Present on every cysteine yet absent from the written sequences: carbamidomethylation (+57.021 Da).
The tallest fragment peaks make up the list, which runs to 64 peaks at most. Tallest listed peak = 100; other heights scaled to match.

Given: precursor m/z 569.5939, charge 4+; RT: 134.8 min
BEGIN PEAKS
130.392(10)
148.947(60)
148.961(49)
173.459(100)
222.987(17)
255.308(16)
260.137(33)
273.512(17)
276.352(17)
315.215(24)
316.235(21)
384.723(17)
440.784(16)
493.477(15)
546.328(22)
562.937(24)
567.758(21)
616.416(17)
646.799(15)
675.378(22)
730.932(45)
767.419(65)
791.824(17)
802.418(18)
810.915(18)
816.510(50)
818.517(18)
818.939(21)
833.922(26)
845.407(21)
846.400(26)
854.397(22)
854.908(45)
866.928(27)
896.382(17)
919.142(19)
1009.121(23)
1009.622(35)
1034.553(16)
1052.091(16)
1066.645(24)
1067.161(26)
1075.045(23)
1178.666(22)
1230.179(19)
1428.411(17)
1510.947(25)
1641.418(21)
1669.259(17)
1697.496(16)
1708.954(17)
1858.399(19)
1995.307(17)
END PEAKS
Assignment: QNLVTHGLPLSLAVKPYLALK, probability 0.60
Precursor neutral mass: 2274.346 Da
Peak labels:
* 315.22 = z3
* 816.51 = z7
* 1009.12 = z19^2+
* 260.14 = c2
* 767.42 = c7
* 730.93 = c14^2+
* 1009.62 = z19^2+ M+1

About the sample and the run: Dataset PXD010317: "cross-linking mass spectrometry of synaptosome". Taxon: Mus musculus. Sample conditions: run type: fraction series; strain: C57BL/6; material: hippocampus; extract: synaptosome fraction; treatment: DSSO cross-linking; fraction: SCX fraction 17. Cleaved with trypsin. Run on LTQ Orbitrap Elite, fragmented with ETD.